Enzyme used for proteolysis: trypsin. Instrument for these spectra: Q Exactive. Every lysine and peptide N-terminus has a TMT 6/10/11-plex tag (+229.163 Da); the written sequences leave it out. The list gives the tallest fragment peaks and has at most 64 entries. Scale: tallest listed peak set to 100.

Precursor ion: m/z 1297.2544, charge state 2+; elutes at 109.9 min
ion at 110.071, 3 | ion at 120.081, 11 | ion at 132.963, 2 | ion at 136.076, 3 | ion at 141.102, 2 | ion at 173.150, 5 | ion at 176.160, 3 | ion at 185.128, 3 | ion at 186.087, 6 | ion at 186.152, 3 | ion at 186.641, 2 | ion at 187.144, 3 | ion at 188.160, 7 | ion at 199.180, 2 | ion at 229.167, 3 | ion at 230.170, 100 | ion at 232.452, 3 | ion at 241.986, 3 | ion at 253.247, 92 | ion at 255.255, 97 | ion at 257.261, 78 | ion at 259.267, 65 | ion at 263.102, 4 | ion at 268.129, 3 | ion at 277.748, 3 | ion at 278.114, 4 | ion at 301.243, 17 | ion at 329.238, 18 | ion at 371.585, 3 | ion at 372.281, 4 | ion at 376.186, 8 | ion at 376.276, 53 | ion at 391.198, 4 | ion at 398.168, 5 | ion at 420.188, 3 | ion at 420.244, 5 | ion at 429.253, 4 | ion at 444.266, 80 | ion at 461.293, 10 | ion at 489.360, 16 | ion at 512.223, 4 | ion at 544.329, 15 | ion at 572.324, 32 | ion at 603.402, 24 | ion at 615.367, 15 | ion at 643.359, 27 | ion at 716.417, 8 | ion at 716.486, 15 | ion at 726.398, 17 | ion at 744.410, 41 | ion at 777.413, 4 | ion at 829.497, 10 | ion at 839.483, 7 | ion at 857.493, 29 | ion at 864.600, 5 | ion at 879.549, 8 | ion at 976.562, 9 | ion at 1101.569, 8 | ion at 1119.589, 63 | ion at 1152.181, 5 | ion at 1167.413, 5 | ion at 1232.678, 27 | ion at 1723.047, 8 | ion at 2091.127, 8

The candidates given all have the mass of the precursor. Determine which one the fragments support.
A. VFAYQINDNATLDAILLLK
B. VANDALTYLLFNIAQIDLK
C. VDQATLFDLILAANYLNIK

VDQATLFDLILAANYLNIK, choice C. Compare the matched b and y ions: 3 for A, 3 for B and 13 for C.

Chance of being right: 99%
Assignments: immonium F = 120.08, immonium Y = 136.08, int(LA) = 185.13, int(AN) = 186.09, cleaved tag = 230.17, int(FD) = 263.10, int(NY) = 278.11, a1 = 301.24, b1 = 329.24, int(LFD) = 376.19, y1 = 376.28, int(NYL) = 391.20, int(AANY) = 420.19, b2 = 444.27, y2 = 489.36, a3 = 544.33, b3 = 572.32, y3 = 603.40, a4 = 615.37, b4 = 643.36, a5 = 716.42, y4 = 716.49, b5-H2O = 726.40, b5 = 744.41, a6 = 829.50, b6-H2O = 839.48, b6 = 857.49, y5 = 879.55, y6-NH3 = 976.56, b8-H2O = 1101.57, b8 = 1119.59, b9 = 1232.68